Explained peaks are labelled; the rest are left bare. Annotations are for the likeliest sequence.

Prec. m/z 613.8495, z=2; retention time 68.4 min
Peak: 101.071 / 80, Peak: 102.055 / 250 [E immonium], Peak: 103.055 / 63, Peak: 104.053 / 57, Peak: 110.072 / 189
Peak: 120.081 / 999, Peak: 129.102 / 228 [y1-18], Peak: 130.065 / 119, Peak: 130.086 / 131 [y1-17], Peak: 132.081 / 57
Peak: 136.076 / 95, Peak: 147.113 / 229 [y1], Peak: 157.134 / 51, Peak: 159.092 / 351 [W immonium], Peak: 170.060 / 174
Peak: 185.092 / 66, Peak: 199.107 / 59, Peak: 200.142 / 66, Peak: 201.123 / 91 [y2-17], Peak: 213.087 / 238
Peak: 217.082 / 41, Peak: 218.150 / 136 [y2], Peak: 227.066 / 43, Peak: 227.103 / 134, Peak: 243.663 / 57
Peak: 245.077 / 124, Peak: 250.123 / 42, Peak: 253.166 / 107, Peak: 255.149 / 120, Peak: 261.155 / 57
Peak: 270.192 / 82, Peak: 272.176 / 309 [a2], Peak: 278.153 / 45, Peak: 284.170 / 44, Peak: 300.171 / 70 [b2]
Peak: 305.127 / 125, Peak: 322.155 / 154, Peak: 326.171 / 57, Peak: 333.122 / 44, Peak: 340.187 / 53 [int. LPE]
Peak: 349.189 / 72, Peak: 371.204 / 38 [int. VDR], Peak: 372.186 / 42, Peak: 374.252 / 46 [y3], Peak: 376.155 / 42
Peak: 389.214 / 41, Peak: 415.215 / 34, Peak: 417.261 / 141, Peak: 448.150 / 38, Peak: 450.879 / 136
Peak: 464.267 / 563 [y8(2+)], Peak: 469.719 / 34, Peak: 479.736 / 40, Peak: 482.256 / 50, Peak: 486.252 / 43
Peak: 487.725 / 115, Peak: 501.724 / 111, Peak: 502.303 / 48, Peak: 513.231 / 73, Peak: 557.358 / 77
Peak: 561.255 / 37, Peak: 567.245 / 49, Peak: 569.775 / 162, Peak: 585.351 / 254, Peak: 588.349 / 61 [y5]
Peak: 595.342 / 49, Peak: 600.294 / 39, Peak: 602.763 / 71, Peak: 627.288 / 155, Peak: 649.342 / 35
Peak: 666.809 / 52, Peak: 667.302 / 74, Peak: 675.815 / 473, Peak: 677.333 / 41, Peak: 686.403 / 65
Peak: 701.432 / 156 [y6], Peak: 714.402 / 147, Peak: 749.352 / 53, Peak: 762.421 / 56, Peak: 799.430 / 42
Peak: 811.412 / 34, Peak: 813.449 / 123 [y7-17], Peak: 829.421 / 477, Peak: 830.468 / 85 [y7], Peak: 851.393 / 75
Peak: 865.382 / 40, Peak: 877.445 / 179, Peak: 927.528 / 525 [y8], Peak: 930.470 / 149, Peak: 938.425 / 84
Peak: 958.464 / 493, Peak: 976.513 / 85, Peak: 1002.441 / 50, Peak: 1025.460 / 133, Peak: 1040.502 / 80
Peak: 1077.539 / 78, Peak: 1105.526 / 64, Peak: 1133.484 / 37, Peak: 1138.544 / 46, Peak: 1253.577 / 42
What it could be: {"WLPELVDRAK": "99%"}
Modifications: none | Molecular formula: C57H91N15O15 | Precursor mass error: +2.1 ppm | Explained intensity: 28% | Backbone bonds with an ion: 7 of 9 | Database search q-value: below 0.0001 | Protein: Methylmalonate-semialdehyde/malonate-semialdehyde dehydrogenase [acylating], mitochondrial (Aldh6a1, Q9EQ20) | Organism: Mus musculus | Stretches of unproven order: W1-L2, V6-D7
Apparently also in the isolation window: LRFPAEDEFPDLSSHNNHMAK [z=4] - 270.192 b2; 349.189 y3; 417.261 b3; 486.252 y4; 585.351 b5; 600.294 y5; 829.421 b7; 851.393 y7; 938.425 y8; 958.464 b8; 1025.460 y9; 1105.526 b9; 1138.544 y10; 1253.577 y11

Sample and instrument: Origin (species): Mus musculus. Experimental condition: strain: C57BL/10J; extract: SDS lysate, MED FASP LysC and trypsin digest. For digestion, trypsin was used. For these measurements the instrument was Q Exactive HF and fragmentation was done by HCD.